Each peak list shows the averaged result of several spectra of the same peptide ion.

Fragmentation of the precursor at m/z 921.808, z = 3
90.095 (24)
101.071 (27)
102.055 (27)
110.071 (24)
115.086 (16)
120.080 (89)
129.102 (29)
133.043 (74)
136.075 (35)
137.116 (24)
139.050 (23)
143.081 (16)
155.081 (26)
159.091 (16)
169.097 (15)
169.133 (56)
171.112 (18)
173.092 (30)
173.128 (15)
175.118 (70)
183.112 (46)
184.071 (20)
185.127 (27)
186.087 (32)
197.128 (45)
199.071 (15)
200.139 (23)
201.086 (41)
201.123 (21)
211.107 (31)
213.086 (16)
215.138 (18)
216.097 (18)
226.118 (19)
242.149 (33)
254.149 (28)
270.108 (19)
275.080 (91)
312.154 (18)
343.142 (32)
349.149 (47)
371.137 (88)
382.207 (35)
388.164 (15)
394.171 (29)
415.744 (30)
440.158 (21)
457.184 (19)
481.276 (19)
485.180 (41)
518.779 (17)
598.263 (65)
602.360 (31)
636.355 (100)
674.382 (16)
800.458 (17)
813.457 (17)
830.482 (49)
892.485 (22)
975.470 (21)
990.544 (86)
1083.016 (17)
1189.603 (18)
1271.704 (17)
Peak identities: 175.118 (y1 +R); 830.482 (y7); 415.744 (y7++); 1271.704 (y12); 636.355 (y12++); 892.485 (y17++); 990.544 (y19++ +PV); 211.107 (b2 +Q[Gln->pyro-Glu]V); 371.137 (b3 +C[Carbamidomethyl]); 485.180 (b4 +N); 598.263 (b5 +L); 813.457 (y7-NH3); 183.112 (a2); 343.142 (a3); 457.184 (a4); 254.149 (internal PVG); 312.154 (internal DPV); 382.207 (internal PVGQ); 388.164 (internal C[Carbamidomethyl]NL); 481.276 (internal PVGQV); 101.071 (Q immonium); 102.055 (E immonium); 133.043 (C(cam) immonium)
Candidate sequences:
1) Q[Gln->pyro-Glu]VC[Carbamidomethyl]NLADPVGQVIDGGVLDSGLRLER, probability 90%
Mods: cyclisation to pyroglutamate on Q1 and carbamidomethylation on C3
Theoretical neutral mass: 2762.4021 Da
Explained intensity: 46%
Bonds covered: 9 of 25
Organism: Escherichia coli

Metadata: The analysed material came from Escherichia coli. Note that fragmentation was by HCD.